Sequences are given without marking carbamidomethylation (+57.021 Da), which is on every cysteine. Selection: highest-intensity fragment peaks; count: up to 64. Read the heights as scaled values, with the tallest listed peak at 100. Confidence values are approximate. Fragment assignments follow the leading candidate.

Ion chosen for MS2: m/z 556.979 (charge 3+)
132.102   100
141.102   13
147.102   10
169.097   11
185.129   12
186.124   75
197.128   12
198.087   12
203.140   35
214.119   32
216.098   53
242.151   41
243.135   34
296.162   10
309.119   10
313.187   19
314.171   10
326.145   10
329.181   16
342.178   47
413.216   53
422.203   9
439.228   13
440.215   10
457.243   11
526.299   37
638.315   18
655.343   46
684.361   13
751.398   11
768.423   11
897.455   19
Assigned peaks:
y1 132.10
y2 203.14
b2 214.12
b3 342.18
b4 413.22
b5 526.30
b6 655.34
b7 768.42
y2-H2O 185.13
b6-NH3 638.32
b7-NH3 751.40
a2 186.12
int(QS-H2O) 198.09
int(QS) 216.10
int(LQ) 242.15
int(LE) 243.14
int(ALE-H2O) 296.16
int(QAL) 313.19
int(ALE) 314.17
int(LQS) 329.18
int(LQSQ) 457.24
Peptide candidates:
* NVQALEIELQSQLAL (98%)
Formula: C73H125N19O25
Matched intensity: 84%
Bond coverage: 8 of 14
Protein's organism: Homo sapiens
Measured neutral mass: 1667.915 Da
Stretches of unproven order: N1-V2, E8-L13

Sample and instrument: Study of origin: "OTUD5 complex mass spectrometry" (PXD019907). Taxon: Homo sapiens. Recorded for this sample: strain: Hep3B; material: nuclear extract; genotype: stable Flag-OTUD5 overexpression; treatment: bait: Flag-OTUD5; medium: DMEM with 10% FBS; extract: anti-Flag M2 immunoprecipitation. The digesting enzyme was trypsin. Acquisition details: instrument Q Exactive HF, fragmentation HCD.